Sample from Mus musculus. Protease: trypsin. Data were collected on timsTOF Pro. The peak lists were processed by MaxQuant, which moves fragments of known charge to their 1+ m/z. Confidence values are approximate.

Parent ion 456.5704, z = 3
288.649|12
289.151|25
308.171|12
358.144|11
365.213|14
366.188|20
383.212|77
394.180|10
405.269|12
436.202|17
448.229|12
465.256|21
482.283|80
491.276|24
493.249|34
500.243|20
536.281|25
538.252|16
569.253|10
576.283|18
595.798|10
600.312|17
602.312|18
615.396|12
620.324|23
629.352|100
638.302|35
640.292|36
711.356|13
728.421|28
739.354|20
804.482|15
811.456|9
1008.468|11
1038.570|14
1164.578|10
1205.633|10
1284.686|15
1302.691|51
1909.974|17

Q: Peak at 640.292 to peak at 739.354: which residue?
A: The interval measures 99.062 and matches valine (V), residue mass 99.068.

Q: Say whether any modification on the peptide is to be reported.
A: Reportable modification: yes; oxidation on M6.

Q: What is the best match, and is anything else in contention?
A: AGHQVM(+15.99)VFVHAR
Confidence: 0.99

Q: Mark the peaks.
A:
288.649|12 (?)
289.151|25 (?)
308.171|12 (int(VHA))
358.144|11 (?)
365.213|14 (?)
366.188|20 (y3-NH3+)
383.212|77 (y3+)
394.180|10 (b4+)
405.269|12 (?)
436.202|17 (?)
448.229|12 (?)
465.256|21 (y4-NH3+)
482.283|80 (y4+)
491.276|24 (?)
493.249|34 (b5+)
500.243|20 (?)
536.281|25 (?)
538.252|16 (?)
569.253|10 (?)
576.283|18 (?)
595.798|10 (?)
600.312|17 (?)
602.312|18 (?)
615.396|12 (?)
620.324|23 (y10++)
629.352|100 (y5+)
638.302|35 (?)
640.292|36 (b6+)
711.356|13 (a7+)
728.421|28 (y6+)
739.354|20 (b7+)
804.482|15 (?)
811.456|9 (y7-CH4SO+)
1008.468|11 (?)
1038.570|14 (?)
1164.578|10 (?)
1205.633|10 (?)
1284.686|15 (?)
1302.691|51 (?)
1909.974|17 (?)

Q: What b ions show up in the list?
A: b4, b5, b6 and b7.